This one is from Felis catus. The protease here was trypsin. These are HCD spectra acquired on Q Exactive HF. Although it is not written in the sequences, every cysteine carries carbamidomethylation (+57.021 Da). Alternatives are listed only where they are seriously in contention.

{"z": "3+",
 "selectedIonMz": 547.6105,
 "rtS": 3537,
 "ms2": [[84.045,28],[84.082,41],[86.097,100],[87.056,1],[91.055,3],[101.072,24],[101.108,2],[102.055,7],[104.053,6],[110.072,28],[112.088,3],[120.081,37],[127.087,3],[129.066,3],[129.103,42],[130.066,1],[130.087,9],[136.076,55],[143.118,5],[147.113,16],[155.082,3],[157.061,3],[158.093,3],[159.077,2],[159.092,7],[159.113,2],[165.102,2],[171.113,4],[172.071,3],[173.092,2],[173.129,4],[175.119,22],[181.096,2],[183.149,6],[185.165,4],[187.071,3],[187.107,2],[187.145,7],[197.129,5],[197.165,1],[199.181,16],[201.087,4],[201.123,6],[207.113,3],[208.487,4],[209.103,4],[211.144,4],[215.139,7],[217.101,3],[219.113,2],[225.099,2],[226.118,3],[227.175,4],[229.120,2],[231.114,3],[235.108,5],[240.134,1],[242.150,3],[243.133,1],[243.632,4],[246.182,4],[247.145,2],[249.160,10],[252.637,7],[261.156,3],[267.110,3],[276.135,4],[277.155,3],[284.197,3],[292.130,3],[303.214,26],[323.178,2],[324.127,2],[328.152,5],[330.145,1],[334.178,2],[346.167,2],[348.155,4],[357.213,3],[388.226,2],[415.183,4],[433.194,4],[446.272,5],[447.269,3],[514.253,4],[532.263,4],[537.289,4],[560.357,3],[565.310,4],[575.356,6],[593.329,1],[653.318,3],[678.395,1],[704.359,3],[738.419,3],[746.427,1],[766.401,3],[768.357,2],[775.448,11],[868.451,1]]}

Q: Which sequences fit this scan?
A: {"HAHSVLQFQFAEVK": "very likely, 90%"}

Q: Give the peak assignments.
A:
84.05 imm. E-H2O
84.08 imm. K-NH3
86.10 imm. L/I
101.07 imm. Q
101.11 imm. K
102.06 imm. E
110.07 imm. H
120.08 imm. F
129.10 y1-H2O
130.09 y1-NH3
147.11 y1
209.10 b2
217.10 b4++
246.18 y2
323.18 b6++
328.15 b3-H2O
330.15 internal-FAE-H2O
346.17 b3
348.16 internal-FAE
357.21 y3-H2O
415.18 b4-H2O
433.19 b4
514.25 b5-H2O
532.26 b5
593.33 y5
704.36 y6-NH3
868.45 y7

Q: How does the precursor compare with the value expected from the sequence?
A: -22.8 ppm, based on a calculated m/z of 547.6230.

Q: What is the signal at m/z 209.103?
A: m/z 209.103, ion b2, the first 2 residues (HA), charge 1+.